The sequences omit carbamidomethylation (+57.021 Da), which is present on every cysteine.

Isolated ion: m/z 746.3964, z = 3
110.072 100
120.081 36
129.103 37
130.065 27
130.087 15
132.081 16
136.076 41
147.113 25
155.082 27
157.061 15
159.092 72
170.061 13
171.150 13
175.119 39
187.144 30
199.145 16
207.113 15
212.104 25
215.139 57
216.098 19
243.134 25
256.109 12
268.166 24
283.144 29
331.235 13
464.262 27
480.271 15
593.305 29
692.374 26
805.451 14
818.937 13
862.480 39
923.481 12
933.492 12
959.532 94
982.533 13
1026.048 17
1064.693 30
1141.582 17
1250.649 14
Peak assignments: Imm-H at 110.072, Imm-F at 120.081, int(PG) at 155.082, Imm-W at 159.092, y1 at 175.119, b2-H2O at 256.109, int(PGL) at 268.166, y4 at 464.262, y9++ at 480.271, y5 at 593.305, y6 at 692.374, y7 at 805.451, y14++ at 818.937, y8 at 862.480, y9 at 959.532, y17++ at 982.533, y18++ at 1026.048, b9 at 1141.582
Hits:
  WSVIDRWPTHPGLVEAFAR: 99%
Theoretical neutral mass: 2236.1542 Da
Backbone bonds with an ion: 11 of 18
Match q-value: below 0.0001
Taxon: Neurospora crassa
Order not fixed by the main ion series: V3-D5, R6-T9, A16-A18

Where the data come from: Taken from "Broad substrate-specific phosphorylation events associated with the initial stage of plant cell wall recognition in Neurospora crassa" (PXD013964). Organism: Neurospora crassa. Experimental condition: strain: FGSC 2489; genotype: wild type; medium: Vogel's salts, pre-grown on 2% sucrose; treatment: D-galacturonic acid + L-rhamnose; dose: 1 mM each; time: 2 minute. For digestion, trypsin was used. Run on Q Exactive.